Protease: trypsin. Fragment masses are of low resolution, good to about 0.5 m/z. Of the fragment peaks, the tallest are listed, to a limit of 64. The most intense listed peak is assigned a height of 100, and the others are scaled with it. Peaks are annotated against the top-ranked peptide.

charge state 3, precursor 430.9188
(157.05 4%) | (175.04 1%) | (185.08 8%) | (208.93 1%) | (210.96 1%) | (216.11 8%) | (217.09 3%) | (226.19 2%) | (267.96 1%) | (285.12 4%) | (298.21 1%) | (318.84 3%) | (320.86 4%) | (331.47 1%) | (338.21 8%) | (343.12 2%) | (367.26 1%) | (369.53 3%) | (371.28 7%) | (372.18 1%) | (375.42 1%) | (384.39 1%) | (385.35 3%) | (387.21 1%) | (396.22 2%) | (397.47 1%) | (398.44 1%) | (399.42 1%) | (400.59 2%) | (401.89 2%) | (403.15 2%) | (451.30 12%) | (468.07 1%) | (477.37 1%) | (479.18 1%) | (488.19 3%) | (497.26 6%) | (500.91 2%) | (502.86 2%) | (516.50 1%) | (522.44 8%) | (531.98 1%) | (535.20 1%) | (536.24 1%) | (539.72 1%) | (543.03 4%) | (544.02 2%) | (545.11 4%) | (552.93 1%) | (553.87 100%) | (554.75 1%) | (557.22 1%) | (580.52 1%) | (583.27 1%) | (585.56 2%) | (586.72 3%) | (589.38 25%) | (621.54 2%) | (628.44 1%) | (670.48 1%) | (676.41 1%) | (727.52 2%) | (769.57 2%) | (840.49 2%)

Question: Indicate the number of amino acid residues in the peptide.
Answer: Number of residues: 11.

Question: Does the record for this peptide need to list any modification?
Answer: No, nothing to report.

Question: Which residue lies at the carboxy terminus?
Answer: Arginine (R).

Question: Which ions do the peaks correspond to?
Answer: 338.21 -> y(2), 451.30 -> y(3), 522.44 -> y(4), 497.26 -> y(8)²⁺, 553.87 -> y(9)²⁺, 589.38 -> y(10)²⁺, 185.08 -> b(2), 769.57 -> b(7), 385.35 -> b(7)²⁺

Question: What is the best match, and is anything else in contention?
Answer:
1) LALEKDVALYR [99%]